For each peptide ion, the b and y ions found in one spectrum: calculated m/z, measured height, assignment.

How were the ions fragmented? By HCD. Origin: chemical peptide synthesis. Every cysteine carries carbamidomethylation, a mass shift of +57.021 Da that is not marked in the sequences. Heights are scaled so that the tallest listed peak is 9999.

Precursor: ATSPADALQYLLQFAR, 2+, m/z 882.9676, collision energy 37
173.092=400 b2
175.119=2800 y1
246.156=1400 y2
393.224=2400 y3
428.214=500 b5
521.283=2900 y4
634.367=3501 y5
747.451=3999 y6
910.515=8798 y7
1038.573=9999 y8
1151.657=7299 y9
1222.694=5297 y10
1337.721=4499 y11
1408.758=2700 y12
1505.811=3200 y13
1592.843=500 y14

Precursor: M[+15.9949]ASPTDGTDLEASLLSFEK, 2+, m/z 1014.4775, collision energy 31
147.113=800 y1
219.080=9999 b2
306.112=3501 b3
423.224=1000 y3
504.212=500 b5
510.256=3798 y4
623.340=2500 y5
736.424=1600 y6
823.456=2099 y7
861.925=6098 y16++
894.493=3401 y8
905.441=1700 y17++
1023.536=3300 y9
1136.620=2199 y10
1251.647=2099 y11
1352.694=800 y12
1409.716=3701 y13
1524.743=700 y14
1722.843=2400 y16

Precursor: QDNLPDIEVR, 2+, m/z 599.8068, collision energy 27
175.119=300 y1
244.093=1100 b2
274.187=800 y2
358.136=1600 b3
364.701=1200 y6++
403.230=600 y3
421.243=200 y7++
471.220=1100 b4
516.314=1000 y4
631.341=500 y5
728.394=9999 y6
841.478=600 y7
955.521=900 y8
1070.548=300 y9